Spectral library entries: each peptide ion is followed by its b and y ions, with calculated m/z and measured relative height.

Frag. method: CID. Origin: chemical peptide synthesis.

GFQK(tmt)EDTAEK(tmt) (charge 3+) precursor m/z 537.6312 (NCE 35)
205.097	4	b2
288.681	1	y3(2+)
333.156	4	b3
339.205	6	y4(2+)
345.710	16	b4(2+)
376.276	39	y1
396.719	4	y5(2+)
410.232	10	b5(2+)
461.240	3	y6(2+)
467.745	32	b6(2+)
505.318	100	y2
518.269	40	b7(2+)
553.788	35	b8(2+)
576.355	48	y3
618.309	29	b9(2+)
639.869	22	y7(2+)
677.403	33	y4
690.414	6	b4
703.898	5	y8(2+)
792.430	14	y5
819.456	5	b5
921.473	5	y6
934.483	4	b6

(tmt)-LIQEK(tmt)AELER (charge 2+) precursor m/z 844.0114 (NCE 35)
304.162	4	y2
343.254	54	b1
417.246	41	y3
456.338	41	b2
487.795	12	y6(2+)
535.852	12	b5(2+)
546.288	13	y4
552.317	12	y7(2+)
571.371	24	b6(2+)
584.397	33	b3
616.346	9	y8(2+)
617.325	22	y5
635.892	84	b7(2+)
672.888	36	y9(2+)
692.434	46	b8(2+)
713.440	62	b4
756.956	100	b9(2+)
974.583	83	y6
1070.697	25	b5
1103.626	30	y7
1141.734	18	b6
1231.684	47	y8
1270.777	63	b7
1344.768	63	y9
1383.861	16	b8
1512.904	88	b9

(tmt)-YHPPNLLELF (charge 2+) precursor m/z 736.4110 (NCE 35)
279.170	2	y2
393.234	3	b1
408.213	2	y3
419.724	4	b5(2+)
476.266	15	b6(2+)
530.292	24	b2
532.808	20	b7(2+)
540.298	3	y9(2+)
597.329	100	b8(2+)
627.345	2	b3
634.381	1	y5
653.871	67	b9(2+)
724.398	1	b4
838.441	2	b5
845.477	1	y7
942.529	16	y8
951.525	3	b6
1064.609	3	b7
1079.588	1	y9
1193.652	3	b8

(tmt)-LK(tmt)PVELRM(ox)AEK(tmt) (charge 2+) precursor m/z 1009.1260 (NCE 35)
343.254	12	b1
376.276	72	y1
505.318	54	y2
700.512	92	b2
756.970	21	b9(2+)
797.565	1	b3
821.492	30	b10(2+)
838.003	100	y10(2+)
879.492	1	y5
896.633	3	b4
992.576	2	y6
1317.740	73	y9
1512.934	55	b9
1641.976	72	b10
1674.998	35	y10

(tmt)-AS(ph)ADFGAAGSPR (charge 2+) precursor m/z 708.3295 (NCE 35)
272.172	18	y2
301.207	21	b1
308.164	1	y7(2+)
359.204	10	y3
381.698	1	y8(2+)
416.225	17	y4
439.212	4	y9(2+)
468.206	11	b2
474.730	28	y10(2+)
487.262	13	y5
539.243	11	b3
558.299	18	y6
615.321	58	y7
654.270	94	b4
762.389	100	y8
801.338	9	b5
858.360	14	b6
877.416	15	y9
929.397	10	b7
948.453	68	y10
1000.434	12	b8
1057.455	13	b9
1115.452	6	y11
1144.487	19	b10
1241.540	11	b11

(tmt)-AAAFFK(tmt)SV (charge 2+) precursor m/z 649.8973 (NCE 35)
301.207	31	b1
372.244	32	b2
443.282	35	b3
547.842	100	b6(2+)
562.376	26	y3
590.350	33	b4
591.358	72	b7(2+)
709.445	34	y4
737.418	15	b5
856.513	40	y5
927.550	36	y6
998.587	44	y7